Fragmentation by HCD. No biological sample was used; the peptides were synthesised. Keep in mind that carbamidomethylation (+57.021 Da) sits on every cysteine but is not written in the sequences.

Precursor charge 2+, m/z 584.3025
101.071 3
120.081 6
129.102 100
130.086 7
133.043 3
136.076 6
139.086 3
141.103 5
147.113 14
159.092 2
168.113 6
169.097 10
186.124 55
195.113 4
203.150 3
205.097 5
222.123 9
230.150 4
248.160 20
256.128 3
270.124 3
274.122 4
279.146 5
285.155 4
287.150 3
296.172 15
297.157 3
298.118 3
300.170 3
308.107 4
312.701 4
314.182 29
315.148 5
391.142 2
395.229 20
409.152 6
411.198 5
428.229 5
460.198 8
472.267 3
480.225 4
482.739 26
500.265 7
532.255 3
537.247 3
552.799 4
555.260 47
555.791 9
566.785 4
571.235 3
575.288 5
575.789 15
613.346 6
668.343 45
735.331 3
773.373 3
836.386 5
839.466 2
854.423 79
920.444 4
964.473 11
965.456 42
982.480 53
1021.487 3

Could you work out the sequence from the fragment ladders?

Precursor at m/z 584.3025 and 2+, hence neutral mass 1166.590 Da.

The y-ion series, read from the C-terminus, with a start of 19.018 (water plus a proton):
y1 147.113: +128.095 = K
y2 248.160: +101.047 = T
y3 395.229: +147.069 = F
y4 555.260: +160.031 = C(+57.02)
y5 668.343: +113.083 = L/I
y6 854.423: +186.080 = W
y7 982.480: +128.057 = Q
Last y -> MH+ (whole peptide): 185.12 = a gap that may be G + K (this step gives no order)

b series, N-terminal residue first, counted from a proton (1.007):
b2 186.124: +185.117 = a gap that may be G + K (this step gives no order)
b3 314.182: +128.058 = Q
b4 500.265: +186.083 = W
b5 613.346: +113.081 = L/I
b6 773.373: +160.027 = C(+57.02)
b7 920.444: +147.071 = F
b8 1021.487: +101.043 = T
Delta (MH+ - H2O - last b): 128.10 = K

The steps fix [185.117 Da]QWLCFTK, where a mass stands for residues that they leave open. Leu and Ile weigh the same, so both are written L.

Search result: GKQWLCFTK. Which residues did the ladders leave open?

The gap of 185.117 is GK, calculated 185.116.
The peptide's calculated mass is 1166.591 Da.

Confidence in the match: 99%
What each peak is:
101.071 → imm(Q)
120.081 → imm(F)
129.102 → y1-H2O
130.086 → y1-NH3
133.043 → imm(C(cam))
147.113 → y1
159.092 → imm(W)
168.113 → b2-H2O
169.097 → b2-NH3
186.124 → b2
230.150 → y2-H2O
248.160 → y2
274.122 → internal LC
296.172 → b3-H2O
297.157 → b3-NH3
300.170 → internal WL
308.107 → internal CF
314.182 → b3
391.142 → internal CFT-H2O
395.229 → y3
409.152 → internal CFT
428.229 → internal QWL
460.198 → internal WLC
472.267 → a4
482.739 → y7-H2O++
500.265 → b4
537.247 → y4-H2O
555.260 → y4
555.791 → y8++
575.789 → prec-NH3++
613.346 → b5
668.343 → y5
773.373 → b6
854.423 → y6
920.444 → b7
964.473 → y7-H2O
965.456 → y7-NH3
982.480 → y7
1021.487 → b8